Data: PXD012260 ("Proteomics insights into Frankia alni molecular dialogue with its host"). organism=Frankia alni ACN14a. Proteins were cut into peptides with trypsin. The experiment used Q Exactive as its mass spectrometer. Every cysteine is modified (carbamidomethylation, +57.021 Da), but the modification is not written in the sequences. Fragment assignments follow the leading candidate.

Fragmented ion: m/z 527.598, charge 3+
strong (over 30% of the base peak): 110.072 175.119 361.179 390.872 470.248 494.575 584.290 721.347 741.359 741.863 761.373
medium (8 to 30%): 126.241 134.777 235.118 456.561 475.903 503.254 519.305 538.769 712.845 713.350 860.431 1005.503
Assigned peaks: 110.072 (imm. H) | 175.119 (y1) | 235.118 (int(PH)) | 361.179 (y6^2) | 456.561 (y13^3) | 470.248 (y4) | 494.575 (y15^3) | 503.254 (y9^2) | 538.769 (y10^2) | 584.290 (y5) | 712.845 (y14^2) | 713.350 (y14^2 isotope) | 721.347 (y6) | 741.359 (y15^2) | 741.863 (y15^2 isotope) | 761.373 (b9) | 860.431 (b10) | 1005.503 (y9)
Sequence: VGGGPHAGQVHNSAHR
Est. probability: 0.99
Chemical formula: C65H101N27O20 | From protein: DNA 3'-5' helicase (FRAAL1185, Q0RRH2) | Location: 688-703 | Organism: Frankia alni | Order not shown by the fragments: G4-H6, G8-Q9, S13-H15